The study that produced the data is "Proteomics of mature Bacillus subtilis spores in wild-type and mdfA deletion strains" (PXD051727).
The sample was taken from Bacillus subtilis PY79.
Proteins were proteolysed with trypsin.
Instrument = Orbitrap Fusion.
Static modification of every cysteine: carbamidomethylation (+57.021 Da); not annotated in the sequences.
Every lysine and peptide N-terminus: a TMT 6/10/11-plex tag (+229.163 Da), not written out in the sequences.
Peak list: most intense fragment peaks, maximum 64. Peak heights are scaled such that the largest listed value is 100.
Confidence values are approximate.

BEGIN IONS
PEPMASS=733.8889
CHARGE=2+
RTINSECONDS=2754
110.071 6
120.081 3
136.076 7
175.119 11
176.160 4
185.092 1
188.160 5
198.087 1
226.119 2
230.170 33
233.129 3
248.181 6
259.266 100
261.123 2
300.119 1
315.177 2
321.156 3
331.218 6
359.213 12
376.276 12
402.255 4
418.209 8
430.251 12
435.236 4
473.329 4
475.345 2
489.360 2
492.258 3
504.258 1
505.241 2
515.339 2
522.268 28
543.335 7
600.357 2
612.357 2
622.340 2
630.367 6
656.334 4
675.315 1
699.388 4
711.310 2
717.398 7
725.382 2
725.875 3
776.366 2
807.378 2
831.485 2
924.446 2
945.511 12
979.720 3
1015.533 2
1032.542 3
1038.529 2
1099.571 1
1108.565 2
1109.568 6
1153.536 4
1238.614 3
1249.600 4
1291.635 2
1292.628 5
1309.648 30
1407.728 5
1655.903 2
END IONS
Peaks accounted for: 175.119: y1+; 435.236: y3+; 522.268: y4+; 924.446: y8+; 1108.565: y10+; 359.213: b1+; 430.251: b2+; 543.335: b3+; 630.367: b4+; 717.398: b5+; 945.511: b7+; 1032.542: b8+; 321.156: y2-NH3+; 418.209: y3-NH3+; 504.258: y4-H2O+; 505.241: y4-NH3+; 612.357: b4-H2O+; 699.388: b5-H2O+; 331.218: a1+; 402.255: a2+; 515.339: a3+; 725.382: prec-NH3++; 300.119: int(DSP); 136.076: imm Y; 230.170: whole tag
Possible peptides:
* EAISSIDSPYR, probability 0.99
Modified residues: only the fixed ones
Intensity explained: 42%
Bonds covered: 8 of 10
Protein: Trehalose-6-phosphate hydrolase (treA, P39795)
Protein positions: 116-126
Taxon: Bacillus subtilis
Observed mass: 1465.763 Da